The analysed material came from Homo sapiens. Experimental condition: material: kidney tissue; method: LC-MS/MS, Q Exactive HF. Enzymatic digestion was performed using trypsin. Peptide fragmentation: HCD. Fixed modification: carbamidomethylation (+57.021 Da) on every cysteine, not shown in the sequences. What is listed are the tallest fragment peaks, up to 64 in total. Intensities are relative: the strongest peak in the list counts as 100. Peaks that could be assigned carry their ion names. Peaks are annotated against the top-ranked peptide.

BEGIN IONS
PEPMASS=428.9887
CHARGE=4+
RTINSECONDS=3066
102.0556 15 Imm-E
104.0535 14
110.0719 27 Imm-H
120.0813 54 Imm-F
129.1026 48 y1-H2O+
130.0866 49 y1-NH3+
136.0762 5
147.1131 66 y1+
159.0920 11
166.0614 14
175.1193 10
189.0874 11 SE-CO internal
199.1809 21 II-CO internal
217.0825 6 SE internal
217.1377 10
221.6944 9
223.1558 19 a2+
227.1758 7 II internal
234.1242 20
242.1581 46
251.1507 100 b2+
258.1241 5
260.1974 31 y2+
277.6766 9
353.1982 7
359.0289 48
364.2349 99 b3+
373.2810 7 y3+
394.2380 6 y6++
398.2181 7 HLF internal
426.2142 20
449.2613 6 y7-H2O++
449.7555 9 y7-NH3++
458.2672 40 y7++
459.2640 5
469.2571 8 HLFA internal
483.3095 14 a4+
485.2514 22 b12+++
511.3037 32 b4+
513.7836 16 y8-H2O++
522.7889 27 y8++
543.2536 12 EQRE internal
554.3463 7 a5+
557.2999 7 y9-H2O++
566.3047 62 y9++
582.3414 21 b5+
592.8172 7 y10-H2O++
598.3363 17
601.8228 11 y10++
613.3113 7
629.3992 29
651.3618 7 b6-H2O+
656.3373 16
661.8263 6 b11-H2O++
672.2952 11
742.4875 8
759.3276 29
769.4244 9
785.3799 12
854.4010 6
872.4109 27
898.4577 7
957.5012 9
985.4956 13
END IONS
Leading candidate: LHLFASEQREEIIK (confidence 0.99)
Modified residues: none; Calculated monoisotopic mass: 1711.9257 Da; Precursor mass error: -0.0 ppm; Matched intensity: 67%; From protein: DnaJ homolog subfamily C member 13 (DNAJC13, O75165); Residues: 179-192; Species: Homo sapiens